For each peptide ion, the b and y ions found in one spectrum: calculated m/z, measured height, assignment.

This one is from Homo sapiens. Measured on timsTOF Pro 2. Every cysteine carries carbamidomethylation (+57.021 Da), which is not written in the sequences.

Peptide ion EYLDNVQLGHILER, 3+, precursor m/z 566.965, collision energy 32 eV
> (334.198 91.9) <y5²⁺>
> (417.246 62.2) <y3>
> (419.251 50.0) <y7²⁺>
> (483.280 77.1) <y8²⁺>
> (530.330 100.0) <y4>
> (532.814 62.2) <y9²⁺>
> (589.836 66.9) <y10²⁺>
> (647.349 72.3) <y11²⁺>
> (667.389 63.5) <y5>
> (703.891 70.3) <y12²⁺>
> (724.410 50.7) <y6>
> (837.494 86.5) <y7>
> (965.553 46.6) <y8>
> (1064.621 36.5) <y9>
> (1178.664 35.1) <y10>

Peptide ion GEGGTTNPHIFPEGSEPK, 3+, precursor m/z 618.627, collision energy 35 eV
> (372.182 87.5) <y7²⁺>
> (517.262 49.3) <y5>
> (570.788 44.4) <y10²⁺>
> (619.314 77.8) <y11²⁺>
> (726.859 83.3) <y13²⁺>
> (743.357 74.3) <y7>
> (834.405 100.0) <y16²⁺>
> (851.364 38.9) <b9>
> (890.425 30.6) <y8>
> (1140.568 40.3) <y10>

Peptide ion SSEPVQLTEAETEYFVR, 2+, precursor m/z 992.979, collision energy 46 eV
> (274.187 69.6) <y2>
> (304.114 28.4) <b3>
> (401.167 100.0) <b4>
> (421.256 42.6) <y3>
> (500.235 59.5) <b5>
> (584.319 60.2) <y4>
> (628.294 47.3) <b6>
> (713.362 58.8) <y5>
> (741.378 36.5) <b7>
> (814.409 94.6) <y6>
> (842.425 68.3) <b8>
> (943.452 79.1) <y7>
> (971.468 40.6) <b9>
> (1014.489 41.9) <y8>
> (1143.532 39.9) <y9>
> (1244.579 27.7) <y10>
> (1357.663 33.8) <y11>
> (1485.722 24.3) <y12>